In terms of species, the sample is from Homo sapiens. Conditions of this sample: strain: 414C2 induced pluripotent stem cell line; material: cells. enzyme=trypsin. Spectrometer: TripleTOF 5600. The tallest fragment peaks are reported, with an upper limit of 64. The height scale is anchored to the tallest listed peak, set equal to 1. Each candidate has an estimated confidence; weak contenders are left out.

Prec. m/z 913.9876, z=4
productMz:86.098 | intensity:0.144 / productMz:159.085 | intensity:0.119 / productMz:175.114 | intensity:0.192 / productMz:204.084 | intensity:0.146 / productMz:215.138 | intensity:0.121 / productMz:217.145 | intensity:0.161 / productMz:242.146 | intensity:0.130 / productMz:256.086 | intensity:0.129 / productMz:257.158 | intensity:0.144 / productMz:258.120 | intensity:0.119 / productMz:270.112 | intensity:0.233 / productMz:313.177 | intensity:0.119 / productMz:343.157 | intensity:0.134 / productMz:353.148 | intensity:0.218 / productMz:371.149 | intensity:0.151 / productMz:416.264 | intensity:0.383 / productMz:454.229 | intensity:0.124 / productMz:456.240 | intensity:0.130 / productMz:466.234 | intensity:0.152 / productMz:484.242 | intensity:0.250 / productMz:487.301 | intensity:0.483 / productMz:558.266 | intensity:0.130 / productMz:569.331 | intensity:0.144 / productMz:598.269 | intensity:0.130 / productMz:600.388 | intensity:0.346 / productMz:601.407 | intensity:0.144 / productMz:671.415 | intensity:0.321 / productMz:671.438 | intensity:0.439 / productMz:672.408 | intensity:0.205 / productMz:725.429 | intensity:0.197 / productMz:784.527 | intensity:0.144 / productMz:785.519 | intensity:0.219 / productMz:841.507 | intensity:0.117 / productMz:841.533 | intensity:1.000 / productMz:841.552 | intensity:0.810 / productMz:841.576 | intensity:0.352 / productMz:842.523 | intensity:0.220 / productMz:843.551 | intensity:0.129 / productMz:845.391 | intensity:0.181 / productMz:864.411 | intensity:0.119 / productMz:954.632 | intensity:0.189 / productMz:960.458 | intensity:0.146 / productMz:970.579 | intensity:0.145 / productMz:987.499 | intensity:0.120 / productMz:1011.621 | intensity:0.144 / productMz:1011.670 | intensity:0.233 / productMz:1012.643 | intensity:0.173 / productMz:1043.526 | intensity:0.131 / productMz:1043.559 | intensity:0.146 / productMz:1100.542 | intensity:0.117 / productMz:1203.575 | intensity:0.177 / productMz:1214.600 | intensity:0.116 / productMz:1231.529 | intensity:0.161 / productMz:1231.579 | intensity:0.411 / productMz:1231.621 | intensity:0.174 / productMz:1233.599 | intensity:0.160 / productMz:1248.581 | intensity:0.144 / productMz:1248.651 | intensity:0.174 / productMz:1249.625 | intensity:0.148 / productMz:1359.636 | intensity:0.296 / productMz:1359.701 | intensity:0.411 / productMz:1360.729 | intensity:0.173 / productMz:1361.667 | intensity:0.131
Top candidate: MIEDAERDGTLKPGDTIIEPTSGNTGIGLALAAAVR 0.90
PTMs: none | Share of listed intensity explained: 34% | Bonds covered: 9 of 35 | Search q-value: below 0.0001 | From protein: Cystathionine beta-synthase (CBS, P35520) | Protein positions: 126-161
Peak identities:
productMz:86.098 | intensity:0.144 | id:L/I immonium / productMz:159.085 | intensity:0.119 | id:? / productMz:175.114 | intensity:0.192 | id:? / productMz:204.084 | intensity:0.146 | id:? / productMz:215.138 | intensity:0.121 | id:? / productMz:217.145 | intensity:0.161 | id:? / productMz:242.146 | intensity:0.130 | id:? / productMz:256.086 | intensity:0.129 | id:? / productMz:257.158 | intensity:0.144 | id:y2-NH3 / productMz:258.120 | intensity:0.119 | id:? / productMz:270.112 | intensity:0.233 | id:PGD internal / productMz:313.177 | intensity:0.119 | id:? / productMz:343.157 | intensity:0.134 | id:? / productMz:353.148 | intensity:0.218 | id:? / productMz:371.149 | intensity:0.151 | id:? / productMz:416.264 | intensity:0.383 | id:y4 / productMz:454.229 | intensity:0.124 | id:? / productMz:456.240 | intensity:0.130 | id:? / productMz:466.234 | intensity:0.152 | id:? / productMz:484.242 | intensity:0.250 | id:PGDTI internal / productMz:487.301 | intensity:0.483 | id:y5 / productMz:558.266 | intensity:0.130 | id:? / productMz:569.331 | intensity:0.144 | id:? / productMz:598.269 | intensity:0.130 | id:? / productMz:600.388 | intensity:0.346 | id:y6 / productMz:601.407 | intensity:0.144 | id:? / productMz:671.415 | intensity:0.321 | id:y7 / productMz:671.438 | intensity:0.439 | id:? / productMz:672.408 | intensity:0.205 | id:? / productMz:725.429 | intensity:0.197 | id:? / productMz:784.527 | intensity:0.144 | id:? / productMz:785.519 | intensity:0.219 | id:? / productMz:841.507 | intensity:0.117 | id:? / productMz:841.533 | intensity:1.000 | id:y9 / productMz:841.552 | intensity:0.810 | id:? / productMz:841.576 | intensity:0.352 | id:? / productMz:842.523 | intensity:0.220 | id:? / productMz:843.551 | intensity:0.129 | id:? / productMz:845.391 | intensity:0.181 | id:b7 / productMz:864.411 | intensity:0.119 | id:? / productMz:954.632 | intensity:0.189 | id:? / productMz:960.458 | intensity:0.146 | id:? / productMz:970.579 | intensity:0.145 | id:? / productMz:987.499 | intensity:0.120 | id:? / productMz:1011.621 | intensity:0.144 | id:y11 / productMz:1011.670 | intensity:0.233 | id:? / productMz:1012.643 | intensity:0.173 | id:? / productMz:1043.526 | intensity:0.131 | id:? / productMz:1043.559 | intensity:0.146 | id:? / productMz:1100.542 | intensity:0.117 | id:? / productMz:1203.575 | intensity:0.177 | id:a11 / productMz:1214.600 | intensity:0.116 | id:? / productMz:1231.529 | intensity:0.161 | id:? / productMz:1231.579 | intensity:0.411 | id:b11 / productMz:1231.621 | intensity:0.174 | id:? / productMz:1233.599 | intensity:0.160 | id:? / productMz:1248.581 | intensity:0.144 | id:? / productMz:1248.651 | intensity:0.174 | id:? / productMz:1249.625 | intensity:0.148 | id:? / productMz:1359.636 | intensity:0.296 | id:b12 / productMz:1359.701 | intensity:0.411 | id:? / productMz:1360.729 | intensity:0.173 | id:? / productMz:1361.667 | intensity:0.131 | id:?